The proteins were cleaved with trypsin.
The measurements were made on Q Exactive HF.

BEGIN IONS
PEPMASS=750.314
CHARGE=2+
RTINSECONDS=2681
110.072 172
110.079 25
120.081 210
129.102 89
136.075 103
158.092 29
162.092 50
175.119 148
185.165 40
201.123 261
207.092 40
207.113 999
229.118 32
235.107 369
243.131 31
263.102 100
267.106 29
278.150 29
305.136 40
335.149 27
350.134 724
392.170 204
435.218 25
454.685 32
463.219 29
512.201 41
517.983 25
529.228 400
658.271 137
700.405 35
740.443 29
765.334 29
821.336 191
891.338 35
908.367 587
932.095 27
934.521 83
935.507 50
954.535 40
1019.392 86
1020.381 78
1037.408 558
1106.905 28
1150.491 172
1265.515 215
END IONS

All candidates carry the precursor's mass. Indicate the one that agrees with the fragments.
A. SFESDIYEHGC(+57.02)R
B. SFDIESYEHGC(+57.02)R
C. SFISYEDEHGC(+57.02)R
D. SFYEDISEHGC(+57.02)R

B. Matched b and y ions per candidate: 8 for A, 14 for B, 8 for C and 7 for D.

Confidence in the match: confident
Ions assigned:
m/z 110.072: imm(H)
m/z 120.081: imm(F)
m/z 136.075: imm(Y)
m/z 158.092: y1-NH3
m/z 175.119: y1
m/z 201.123: int DI-CO
m/z 207.113: a2
m/z 229.118: int DI
m/z 235.107: b2
m/z 243.131: int IE
m/z 263.102: int FD
m/z 267.106: int EH
m/z 335.149: y2
m/z 350.134: b3
m/z 392.170: y3
m/z 454.685: y7^2
m/z 463.219: b4
m/z 512.201: y4-NH3
m/z 529.228: y4
m/z 658.271: y5
m/z 821.336: y6
m/z 891.338: y7-NH3
m/z 908.367: y7
m/z 1019.392: y8-H2O
m/z 1020.381: y8-NH3
m/z 1037.408: y8
m/z 1150.491: y9
m/z 1265.515: y10